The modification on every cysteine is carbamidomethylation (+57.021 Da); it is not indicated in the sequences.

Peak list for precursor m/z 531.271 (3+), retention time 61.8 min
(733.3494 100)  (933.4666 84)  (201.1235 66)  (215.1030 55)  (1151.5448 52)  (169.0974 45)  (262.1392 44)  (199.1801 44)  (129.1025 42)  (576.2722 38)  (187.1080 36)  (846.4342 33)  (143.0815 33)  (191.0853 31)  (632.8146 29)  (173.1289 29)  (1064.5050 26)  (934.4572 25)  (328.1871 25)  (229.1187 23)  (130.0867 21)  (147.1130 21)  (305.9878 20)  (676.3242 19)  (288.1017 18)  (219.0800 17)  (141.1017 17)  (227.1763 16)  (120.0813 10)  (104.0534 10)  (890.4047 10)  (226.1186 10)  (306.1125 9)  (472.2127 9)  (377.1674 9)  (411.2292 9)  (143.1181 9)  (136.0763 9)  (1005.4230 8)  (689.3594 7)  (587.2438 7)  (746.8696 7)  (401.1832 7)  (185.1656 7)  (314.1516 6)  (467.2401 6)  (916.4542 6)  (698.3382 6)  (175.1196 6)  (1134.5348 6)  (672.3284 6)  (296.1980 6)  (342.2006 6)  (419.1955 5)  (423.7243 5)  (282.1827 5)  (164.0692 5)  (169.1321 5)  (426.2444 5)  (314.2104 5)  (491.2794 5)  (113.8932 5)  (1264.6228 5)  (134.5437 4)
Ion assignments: 147.1130 (y1) | 262.1392 (y2) | 377.1674 (y3) | 676.3242 (y6) | 733.3494 (y7) | 846.4342 (y8) | 423.7243 (y8²⁺) | 933.4666 (y9) | 467.2401 (y9²⁺) | 1064.5050 (y10) | 1151.5448 (y11) | 576.2722 (y11²⁺) | 1264.6228 (y12) | 632.8146 (y12²⁺) | 689.3594 (y13²⁺) | 746.8696 (y14²⁺) | 215.1030 (b2) | 328.1871 (b3) | 129.1025 (y1-H2O) | 130.0867 (y1-NH3) | 187.1080 (a2) | 173.1289 (int IS-CO) | 191.0853 (int SM-CO) | 199.1801 (int II-CO) | 201.1235 (int IS) | 219.0800 (int SM) | 227.1763 (int II) | 229.1187 (int DI) | 288.1017 (int SMS-H2O) | 296.1980 (int IIS-H2O) | 306.1125 (int SMS) | 314.2104 (int IIS) | 342.2006 (int DII) | 419.1955 (int ISMS) | 104.0534 (Imm-M)
First choice: VDIISMSLGGNKDDK (high, 99%)
PTMs: none | Formula: C66H114N18O25S | Intensity explained: 76% | Source protein: Intracellular serine protease (isp, Q187W2) | Protein positions: 144-158 | Neutral mass: 1590.791 Da | Residues the ladder does not order: G10-K12

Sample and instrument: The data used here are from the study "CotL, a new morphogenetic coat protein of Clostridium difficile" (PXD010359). Taxonomy: Clostridioides difficile 630. Sample details: strain: 630; material: spores; extract: total spore proteins, urea 8 M. Enzyme: trypsin. Fragment spectra were generated by HCD and measured on Q Exactive HF.